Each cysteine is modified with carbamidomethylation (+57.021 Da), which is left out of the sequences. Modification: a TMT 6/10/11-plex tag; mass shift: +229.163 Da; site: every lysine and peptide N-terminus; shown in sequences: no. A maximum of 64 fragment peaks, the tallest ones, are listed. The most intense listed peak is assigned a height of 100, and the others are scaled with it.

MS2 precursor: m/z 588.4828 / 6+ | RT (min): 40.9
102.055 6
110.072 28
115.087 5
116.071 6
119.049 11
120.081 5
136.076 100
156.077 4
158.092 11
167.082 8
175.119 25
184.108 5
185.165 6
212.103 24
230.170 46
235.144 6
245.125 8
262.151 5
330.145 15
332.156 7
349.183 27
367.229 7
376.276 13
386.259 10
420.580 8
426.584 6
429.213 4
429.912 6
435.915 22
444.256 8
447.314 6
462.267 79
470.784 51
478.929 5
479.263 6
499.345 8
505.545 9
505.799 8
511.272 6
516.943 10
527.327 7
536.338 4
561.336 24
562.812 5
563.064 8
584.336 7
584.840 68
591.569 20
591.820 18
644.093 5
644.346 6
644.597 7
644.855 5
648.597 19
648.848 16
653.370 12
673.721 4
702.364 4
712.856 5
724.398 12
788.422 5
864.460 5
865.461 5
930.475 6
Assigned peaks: imm(Y) (136.076), y4 (462.267), b6++ (584.840), b4++ (470.784), cleaved tag (230.170), imm(H) (110.072), y3 (349.183), y1 (175.119), PN internal (212.103), y5 (561.336), b7+++ (435.915), b7++ (653.370), y6 (724.398), y1-NH3 (158.092), b9+++ (516.943), y4-H2O (444.256), y2-NH3 (245.125), b5++ (527.327), y3-NH3 (332.156), b1 (367.229), b8+++ iso1 (479.263), imm(E) (102.055), b15+++ (788.422), b8+++ (478.929), PN-CO internal (184.108), b17+++ (864.460), y2 (262.151), b7-NH3++ (644.855), b11+++ (673.721)
Hits:
1. HKTDLN(deam)HENLKGGDDLDPNYVLSSR: near certain, 98%
Modifications: deamidation on N6 | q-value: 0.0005 | Protein's organism: Mus musculus | Order not shown by the fragments: K2-D4, L10-K11, G12-D15, L16-D17, P18-N19

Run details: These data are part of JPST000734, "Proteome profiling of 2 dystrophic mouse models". Sample from Mus musculus. Proteolysis was carried out with trypsin. Spectra were recorded on Q Exactive using HCD fragmentation.